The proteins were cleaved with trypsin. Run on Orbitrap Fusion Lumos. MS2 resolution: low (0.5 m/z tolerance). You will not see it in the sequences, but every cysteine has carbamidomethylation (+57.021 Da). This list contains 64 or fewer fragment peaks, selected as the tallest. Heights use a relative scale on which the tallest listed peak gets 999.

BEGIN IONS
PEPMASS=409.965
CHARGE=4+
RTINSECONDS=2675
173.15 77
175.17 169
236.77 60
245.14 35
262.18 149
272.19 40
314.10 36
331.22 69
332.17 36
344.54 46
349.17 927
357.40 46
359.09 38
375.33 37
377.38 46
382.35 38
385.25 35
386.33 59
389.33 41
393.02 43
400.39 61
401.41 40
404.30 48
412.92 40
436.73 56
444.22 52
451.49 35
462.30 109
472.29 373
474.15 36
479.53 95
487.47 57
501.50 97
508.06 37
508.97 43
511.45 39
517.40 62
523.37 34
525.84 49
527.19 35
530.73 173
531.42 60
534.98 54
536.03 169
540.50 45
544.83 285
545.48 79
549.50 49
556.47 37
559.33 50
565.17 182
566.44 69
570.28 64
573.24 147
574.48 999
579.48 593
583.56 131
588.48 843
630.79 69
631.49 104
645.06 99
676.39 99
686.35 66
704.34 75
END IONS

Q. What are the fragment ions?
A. y1 175.17, y2 262.18, y3 349.17, y4 462.30, y10 2+ 583.56, b4 472.29, b8 2+ 501.50, b9 2+ 544.83, b10 2+ 588.48, b11 2+ 645.06, y3-H2O 331.22, y10-H2O 2+ 574.48, b9-H2O 2+ 536.03, b10-H2O 2+ 579.48, a2 173.15

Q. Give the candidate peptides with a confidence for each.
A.
1. SLRDPFRESSLSSR	confident

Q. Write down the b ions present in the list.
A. b4, b8, b9, b10 and b11.

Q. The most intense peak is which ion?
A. That's y10-H2O 2+ at m/z 574.48, in other words the last 10 residues (PFRESSLSSR), charge 2+ after loss of water.

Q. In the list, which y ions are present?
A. y1, y2, y3, y4 and y10.